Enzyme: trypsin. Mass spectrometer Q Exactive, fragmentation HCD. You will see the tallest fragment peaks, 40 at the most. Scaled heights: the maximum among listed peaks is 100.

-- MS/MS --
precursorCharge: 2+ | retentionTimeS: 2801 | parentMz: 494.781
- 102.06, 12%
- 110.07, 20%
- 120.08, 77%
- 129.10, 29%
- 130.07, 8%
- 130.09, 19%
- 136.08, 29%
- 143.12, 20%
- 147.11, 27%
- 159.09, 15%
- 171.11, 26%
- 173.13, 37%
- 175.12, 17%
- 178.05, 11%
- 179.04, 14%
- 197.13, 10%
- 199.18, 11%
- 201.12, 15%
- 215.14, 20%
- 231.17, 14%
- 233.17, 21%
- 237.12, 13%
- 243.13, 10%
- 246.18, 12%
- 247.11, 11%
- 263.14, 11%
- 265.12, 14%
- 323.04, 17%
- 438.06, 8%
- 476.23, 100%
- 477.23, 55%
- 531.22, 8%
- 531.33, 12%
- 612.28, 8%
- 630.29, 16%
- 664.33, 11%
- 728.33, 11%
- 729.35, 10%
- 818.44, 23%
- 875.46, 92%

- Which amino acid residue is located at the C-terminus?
  It is lysine (K).

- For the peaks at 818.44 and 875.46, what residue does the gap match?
  They sit 57.02 apart, and that matches glycine (G) (residue mass 57.02).

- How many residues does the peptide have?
  The peptide is 9 residues long.

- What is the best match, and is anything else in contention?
  IGGTEWVVK
Probability correct: 99%

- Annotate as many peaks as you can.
  * 102.06 = immonium E
* 129.10 = y1-18
* 130.09 = y1-17
* 143.12 = a2
* 147.11 = y1
* 159.09 = immonium W
* 171.11 = b2
* 246.18 = y2
* 531.33 = y4
* 818.44 = y7
* 875.46 = y8

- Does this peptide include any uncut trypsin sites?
  The peptide contains none.

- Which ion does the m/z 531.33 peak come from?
  Ion: y4. m/z: 531.33. Corresponds to the last 4 residues (WVVK), charge 1+.